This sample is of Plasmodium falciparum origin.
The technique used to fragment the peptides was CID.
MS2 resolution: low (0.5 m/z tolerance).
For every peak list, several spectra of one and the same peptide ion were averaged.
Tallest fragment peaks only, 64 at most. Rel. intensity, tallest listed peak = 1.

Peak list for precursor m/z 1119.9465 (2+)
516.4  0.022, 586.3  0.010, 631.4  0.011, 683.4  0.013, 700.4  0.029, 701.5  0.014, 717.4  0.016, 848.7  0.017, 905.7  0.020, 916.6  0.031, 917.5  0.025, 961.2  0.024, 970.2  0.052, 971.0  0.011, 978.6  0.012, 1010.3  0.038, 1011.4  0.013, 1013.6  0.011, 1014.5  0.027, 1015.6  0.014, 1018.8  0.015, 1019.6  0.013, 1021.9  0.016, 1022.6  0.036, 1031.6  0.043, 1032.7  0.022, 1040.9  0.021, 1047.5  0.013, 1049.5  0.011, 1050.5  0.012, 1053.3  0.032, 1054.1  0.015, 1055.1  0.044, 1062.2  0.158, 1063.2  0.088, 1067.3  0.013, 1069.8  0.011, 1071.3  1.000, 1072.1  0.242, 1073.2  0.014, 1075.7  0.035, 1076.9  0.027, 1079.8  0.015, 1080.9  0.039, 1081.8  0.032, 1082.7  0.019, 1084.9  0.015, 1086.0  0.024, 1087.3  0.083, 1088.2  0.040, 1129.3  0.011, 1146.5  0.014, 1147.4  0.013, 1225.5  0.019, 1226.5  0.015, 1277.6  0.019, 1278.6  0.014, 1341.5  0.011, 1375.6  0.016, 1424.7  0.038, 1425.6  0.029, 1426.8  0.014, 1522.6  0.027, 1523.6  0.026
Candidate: SDENSAIFMDDSES[Phospho]DVNRK [low, 60%]; alternatively SDENSAIFMDDS[Phospho]ESDVNRK [very low, 35%]
Marked peaks for the leading candidate: 1071.3 = parent-H3PO4 2+, 1031.6 = y9-H3PO4, 1424.7 = y12-H3PO4, 916.6 = y8-H3PO4, 1425.6 = y12-H3PO4 M+1, 1014.5 = y8, 1522.6 = y12, 1523.6 = y12 M+1, 1032.7 = y9-H3PO4 M+1, 905.7 = y16-H3PO4 2+, 1277.6 = y11-H3PO4, 1015.6 = y8 M+1, 1146.5 = y10-H3PO4, 1278.6 = y11-H3PO4 M+1, 1147.4 = y10-H3PO4 M+1